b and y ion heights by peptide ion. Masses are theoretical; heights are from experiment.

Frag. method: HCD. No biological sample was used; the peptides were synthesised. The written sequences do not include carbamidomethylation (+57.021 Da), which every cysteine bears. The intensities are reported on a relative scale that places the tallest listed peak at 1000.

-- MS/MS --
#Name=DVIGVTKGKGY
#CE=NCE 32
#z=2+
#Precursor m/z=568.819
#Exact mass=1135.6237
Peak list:
182.081; 97 "y1+"
215.103; 1000 "b2+"
239.103; 117 "y2+"
276.661; 3 "y5++"
327.184; 42 "y6++"
328.187; 127 "b3+"
357.213; 28 "b7++"
367.198; 92 "y3+"
376.719; 82 "y7++"
385.208; 251 "b4+"
405.229; 395 "y8++"
424.219; 254 "y4+"
449.771; 2 "b9++"
461.771; 815 "y9++"
478.282; 16 "b10++"
484.277; 27 "b5+"
511.306; 33 "y10++"
552.314; 207 "y5+"
585.324; 10 "b6+"
653.362; 420 "y6+"
752.430; 130 "y7+"
770.441; 8 "b8+"
809.452; 801 "y8+"
898.536; 23 "b9+"
922.536; 282 "y9+"
955.557; 6 "b10+"

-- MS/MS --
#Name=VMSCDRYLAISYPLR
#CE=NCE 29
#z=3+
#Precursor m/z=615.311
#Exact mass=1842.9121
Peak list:
175.119; 69 "y1+"
231.116; 65 "b2+"
288.203; 18 "y2+"
385.256; 107 "y3+"
513.231; 16 "b8++"
548.313; 117 "y9++"
548.319; 117 "y4+"
548.749; 13 "b9++"
626.364; 48 "y10++"
635.351; 338 "y5+"
683.878; 28 "y11++"
748.435; 116 "y6+"
763.893; 68 "y12++"
807.409; 1000 "y13++"
819.472; 121 "y7+"
872.929; 272 "y14++"
912.370; 32 "b7+"
1025.454; 25 "b8+"
1096.491; 112 "b9+"

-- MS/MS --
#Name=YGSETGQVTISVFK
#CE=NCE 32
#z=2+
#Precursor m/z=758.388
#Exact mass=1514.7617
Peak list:
147.113; 260 "y1+"
221.092; 699 "b2+"
294.181; 745 "y2+"
308.124; 416 "b3+"
393.250; 206 "y3+"
437.167; 130 "b4+"
461.274; 10 "y8++"
480.282; 876 "y4+"
538.214; 58 "b5+"
540.308; 26 "y10++"
593.366; 319 "y5+"
595.236; 24 "b6+"
694.413; 892 "y6+"
723.294; 62 "b7+"
793.482; 620 "y7+"
822.363; 43 "b8+"
921.540; 224 "y8+"
923.411; 26 "b9+"
978.562; 1000 "y9+"
1079.609; 822 "y10+"
1208.652; 179 "y11+"
1295.684; 119 "y12+"
1352.706; 207 "y13+"

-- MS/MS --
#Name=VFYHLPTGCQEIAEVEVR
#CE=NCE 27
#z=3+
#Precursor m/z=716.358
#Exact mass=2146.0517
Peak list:
175.119; 162 "y1+"
247.144; 94 "b2+"
274.187; 106 "y2+"
403.230; 152 "y3+"
502.298; 230 "y4+"
547.266; 150 "b4+"
602.284; 155 "b10++"
631.341; 385 "y5+"
660.350; 397 "b5+"
666.806; 479 "b11++"
702.378; 1000 "y6+"
723.348; 62 "b12++"
744.362; 100 "y13++"
815.462; 352 "y7+"
915.472; 78 "b8+"
944.505; 232 "y8+"
1075.503; 104 "b9+"
1203.562; 49 "b10+"
1332.604; 198 "b11+"

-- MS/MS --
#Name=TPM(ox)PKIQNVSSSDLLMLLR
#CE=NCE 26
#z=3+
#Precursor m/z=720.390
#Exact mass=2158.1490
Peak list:
175.119; 279 "y1+"
199.108; 89 "b2+"
288.203; 203 "y2+"
401.287; 105 "y3+"
463.742; 284 "b8++"
513.276; 513 "b9++"
532.328; 440 "y4+"
556.792; 393 "b10++"
600.308; 88 "b11++"
645.412; 419 "y5+"
701.338; 483 "b13++"
757.880; 211 "b14++"
814.422; 270 "b15++"
873.523; 203 "y7+"
879.942; 77 "b16++"
907.514; 204 "y16++"
926.476; 100 "b8+"
960.555; 344 "y8+"
981.032; 156 "y17++"
1025.545; 72 "b9+"
1047.587; 576 "y9+"
1134.619; 1000 "y10+"

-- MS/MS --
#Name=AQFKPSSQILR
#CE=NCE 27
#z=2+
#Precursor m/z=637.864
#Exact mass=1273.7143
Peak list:
175.119; 60 "y1+"
200.103; 251 "b2+"
347.171; 114 "b3+"
400.735; 35 "y7++"
464.782; 72 "y8++"
475.266; 10 "b4+"
538.317; 85 "y9++"
602.346; 27 "y10++"
616.378; 12 "y5+"
703.410; 24 "y6+"
800.462; 1000 "y7+"
928.557; 108 "y8+"
1075.626; 197 "y9+"
1100.610; 13 "b10+"

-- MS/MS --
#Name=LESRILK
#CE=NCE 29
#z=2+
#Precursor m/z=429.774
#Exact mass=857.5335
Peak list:
147.113; 382 "y1+"
243.134; 222 "b2+"
243.637; 24 "b4++"
260.197; 91 "y2+"
300.179; 31 "b5++"
308.711; 141 "y5++"
356.721; 5 "b6++"
373.232; 85 "y6++"
373.281; 11 "y3+"
486.267; 198 "b4+"
529.382; 29 "y4+"
599.351; 332 "b5+"
616.414; 1000 "y5+"
712.435; 394 "b6+"
745.457; 882 "y6+"